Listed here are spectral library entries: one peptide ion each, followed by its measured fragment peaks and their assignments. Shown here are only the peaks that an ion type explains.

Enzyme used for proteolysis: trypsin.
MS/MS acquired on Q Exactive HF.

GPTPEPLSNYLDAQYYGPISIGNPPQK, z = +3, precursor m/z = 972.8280
(200.104) 6.4 [internal AQ], (211.145) 18.6 [internal PL], (226.119) 6.7 [internal PQ], (227.103) 10.5 [internal PE], (228.134) 6.1 [a3], (256.129) 10.2 [b3], (258.145) 7.2 [y2-NH3], (280.166) 6.9 [internal PLS-H2O], (292.130) 7.6 [internal QY], (298.177) 8.8 [internal PLS]
(312.156) 9.9 [y6-NH3^2], (372.226) 10.4 [y3], (464.218) 8.3 [b5-H2O], (469.278) 100.0 [y4], (482.228) 32.3 [b5], (525.803) 5.9 [y10^2], (526.305) 7.8 [y10^2 iso1], (583.327) 7.2 [y5], (640.344) 30.9 [y6], (692.363) 9.5 [b7]
(753.431) 15.7 [y7], (840.460) 44.0 [y8], (893.452) 6.6 [b9], (1039.488) 7.6 [b10-NH3], (1050.595) 30.2 [y10], (1056.495) 6.0 [b10], (1057.502) 6.0 [b10 iso1], (1107.616) 34.2 [y11], (1169.574) 8.0 [b11], (1270.676) 16.4 [y12]
(1284.612) 9.6 [b12], (1355.641) 8.4 [b13], (1483.697) 14.8 [b14]
Chance of being right: 0.99

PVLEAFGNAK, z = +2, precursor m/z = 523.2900
(84.045) 7.0 [E-H2O immonium], (84.082) 19.6 [K-NH3 immonium], (86.097) 71.1 [L/I immonium], (87.056) 10.1 [N immonium], (102.056) 7.1 [E immonium], (120.081) 29.0 [F immonium], (129.103) 20.3 [y1-H2O], (130.087) 7.1 [y1-NH3], (147.113) 12.2 [y1], (158.093) 4.9 [internal NA-CO]
(169.134) 100.0 [a2], (185.165) 4.5 [internal VL-CO], (186.088) 2.8 [internal NA], (197.129) 51.9 [b2], (200.140) 3.1 [y2-H2O], (201.088) 2.2 [internal EA], (201.125) 4.4 [y2-NH3], (213.160) 2.5 [internal VL], (215.140) 5.0 [internal LE-CO], (218.150) 5.4 [y2]
(219.113) 2.5 [internal AF], (243.133) 6.3 [internal LE], (310.213) 5.3 [b3], (314.173) 4.9 [internal LEA], (315.167) 4.2 [y3-NH3], (319.140) 3.7 [internal FGN], (332.194) 5.0 [y3], (372.188) 2.7 [y4-NH3], (389.214) 13.5 [y4], (390.177) 2.5 [internal AFGN]
(439.256) 2.2 [b4], (536.284) 10.4 [y5], (607.321) 15.7 [y6], (718.360) 3.8 [y7-H2O], (736.365) 10.5 [y7], (849.448) 27.3 [y8], (948.516) 7.4 [y9]
Chance of being right: 0.99

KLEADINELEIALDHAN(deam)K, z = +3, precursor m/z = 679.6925
(147.113) 20.0 [y1], (209.104) 18.8 [internal HA], (215.140) 35.7 [internal LE-CO], (228.135) 23.1 [internal IN], (243.134) 34.4 [internal LE], (244.093) 21.1 [internal NE], (253.094) 12.7 [internal DH], (324.130) 13.6 [internal DHA], (333.178) 12.5 [y3], (357.177) 12.0 [internal INE]
(429.200) 12.9 [internal LEAD], (437.213) 14.4 [internal ALDH], (448.722) 15.1 [b8-NH3^2], (457.236) 20.3 [b8^2], (470.236) 47.6 [y4], (557.296) 37.2 [b5], (585.264) 29.0 [y5], (670.382) 37.9 [b6], (698.350) 42.8 [y6], (751.376) 14.7 [y7-H2O]
(767.397) 13.5 [b7-NH3], (769.388) 92.7 [y7], (784.419) 61.9 [b7], (864.464) 12.6 [y8-H2O], (882.471) 62.3 [y8], (896.440) 15.9 [b8-NH3], (913.464) 100.0 [b8], (993.508) 18.9 [y9-H2O], (1011.515) 56.8 [y9], (1026.542) 19.2 [b9]
(1124.595) 14.5 [y10], (1155.589) 43.0 [b10]
Chance of being right: 0.95